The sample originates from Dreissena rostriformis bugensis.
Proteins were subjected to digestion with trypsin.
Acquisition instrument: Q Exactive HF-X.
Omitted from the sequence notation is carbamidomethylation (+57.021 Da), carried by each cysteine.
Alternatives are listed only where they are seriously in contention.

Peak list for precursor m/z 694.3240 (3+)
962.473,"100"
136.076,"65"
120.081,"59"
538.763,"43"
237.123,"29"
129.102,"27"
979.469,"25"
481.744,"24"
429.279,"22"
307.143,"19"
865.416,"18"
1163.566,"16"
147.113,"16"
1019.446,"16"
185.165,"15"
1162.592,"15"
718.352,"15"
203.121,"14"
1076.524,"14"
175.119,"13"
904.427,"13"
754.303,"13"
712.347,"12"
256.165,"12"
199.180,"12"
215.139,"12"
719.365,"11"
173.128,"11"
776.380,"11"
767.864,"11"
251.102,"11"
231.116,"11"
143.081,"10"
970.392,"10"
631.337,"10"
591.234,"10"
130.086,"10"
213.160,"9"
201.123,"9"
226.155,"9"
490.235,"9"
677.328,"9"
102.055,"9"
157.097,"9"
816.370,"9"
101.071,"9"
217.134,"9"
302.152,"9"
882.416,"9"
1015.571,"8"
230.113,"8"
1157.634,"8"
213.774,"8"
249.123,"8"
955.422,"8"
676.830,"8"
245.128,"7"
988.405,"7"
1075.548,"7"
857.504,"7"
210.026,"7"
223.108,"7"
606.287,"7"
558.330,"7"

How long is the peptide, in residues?
Its length is 17 residues.

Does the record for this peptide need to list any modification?
None.

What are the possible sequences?
QETYSYFSLPFCEGPKK 0.99

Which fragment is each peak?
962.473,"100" [y8]
136.076,"65" [Y immonium]
120.081,"59" [F immonium]
538.763,"43" [n/a]
237.123,"29" [n/a]
129.102,"27" [y1-H2O]
979.469,"25" [n/a]
481.744,"24" [y8(2+)]
429.279,"22" [y4]
307.143,"19" [n/a]
865.416,"18" [y7]
1163.566,"16" [n/a]
147.113,"16" [y1]
1019.446,"16" [n/a]
185.165,"15" [n/a]
1162.592,"15" [y10]
718.352,"15" [y6]
203.121,"14" [n/a]
1076.524,"14" [n/a]
175.119,"13" [n/a]
904.427,"13" [n/a]
754.303,"13" [b6-H2O]
712.347,"12" [n/a]
256.165,"12" [n/a]
199.180,"12" [n/a]
215.139,"12" [n/a]
719.365,"11" [n/a]
173.128,"11" [int(SL-CO)]
776.380,"11" [n/a]
767.864,"11" [n/a]
251.102,"11" [int(YS)]
231.116,"11" [n/a]
143.081,"10" [n/a]
970.392,"10" [n/a]
631.337,"10" [n/a]
591.234,"10" [b5-H2O]
130.086,"10" [y1-NH3]
213.160,"9" [n/a]
201.123,"9" [int(SL)]
226.155,"9" [int(PK)]
490.235,"9" [n/a]
677.328,"9" [n/a]
102.055,"9" [E immonium]
157.097,"9" [n/a]
816.370,"9" [n/a]
101.071,"9" [a1]
217.134,"9" [int(PF-CO)]
302.152,"9" [n/a]
882.416,"9" [n/a]
1015.571,"8" [n/a]
230.113,"8" [a2]
1157.634,"8" [n/a]
213.774,"8" [n/a]
249.123,"8" [n/a]
955.422,"8" [n/a]
676.830,"8" [n/a]
245.128,"7" [int(PF)]
988.405,"7" [b8-H2O]
1075.548,"7" [y9]
857.504,"7" [n/a]
210.026,"7" [n/a]
223.108,"7" [int(YS-CO)]
606.287,"7" [n/a]
558.330,"7" [y5]

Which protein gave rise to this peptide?
Transmembrane 9 superfamily member (DPMN_025540, A0A9D4LTG3, Dreissena polymorpha), residues 44 to 60.